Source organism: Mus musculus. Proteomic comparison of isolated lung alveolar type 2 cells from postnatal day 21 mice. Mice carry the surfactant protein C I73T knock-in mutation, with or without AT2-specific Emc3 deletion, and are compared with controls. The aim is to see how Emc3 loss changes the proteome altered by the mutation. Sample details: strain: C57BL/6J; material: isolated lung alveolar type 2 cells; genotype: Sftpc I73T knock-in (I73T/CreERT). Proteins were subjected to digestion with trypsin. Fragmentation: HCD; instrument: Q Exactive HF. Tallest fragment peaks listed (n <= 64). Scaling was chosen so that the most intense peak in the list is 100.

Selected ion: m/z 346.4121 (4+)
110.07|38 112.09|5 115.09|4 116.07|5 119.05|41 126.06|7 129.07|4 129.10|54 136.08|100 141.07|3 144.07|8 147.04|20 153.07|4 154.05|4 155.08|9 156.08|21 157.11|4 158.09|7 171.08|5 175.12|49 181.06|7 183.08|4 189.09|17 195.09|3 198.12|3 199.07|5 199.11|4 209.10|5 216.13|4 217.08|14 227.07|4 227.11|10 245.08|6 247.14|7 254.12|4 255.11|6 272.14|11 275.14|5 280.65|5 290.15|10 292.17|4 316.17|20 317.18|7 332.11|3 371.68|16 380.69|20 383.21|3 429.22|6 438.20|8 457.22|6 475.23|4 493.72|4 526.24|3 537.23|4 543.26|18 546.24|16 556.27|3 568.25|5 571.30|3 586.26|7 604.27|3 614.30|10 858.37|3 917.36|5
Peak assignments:
y1	175.12
y2	290.15
y4^2+	280.65
y5^2+	316.17
y6^2+	380.69
y6^3+	254.12
y7^2+	438.20
y9^2+	546.24
b2	292.17
y1-H2O	157.11
y1-NH3	158.09
y2-H2O	272.14
y3-NH3	429.22
y4-NH3	543.26
y5-NH3	614.30
y6-H2O^2+	371.68
y7-NH3	858.37
y8-H2O^2+	493.72
y9-H2O^2+	537.23
b2-NH3	275.14
int(SE-CO)	189.09
int(KS-H2O)	198.12
int(SE-H2O)	199.07
int(KS)	216.13
int(SE)	217.08
int(ED-H2O)	227.07
int(ED)	245.08
int(SED)	332.11
int(ANRD)	457.22
R-NH3 immonium	112.09
Y immonium	136.08
Ranking:
1) YKSEDEANRDR 0.90
Chemical formula: C55H87N19O23; Monoisotopic mass: 1381.6222 Da; Share of listed intensity explained: 56%; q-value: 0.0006; Precursor neutral mass: 1381.619 Da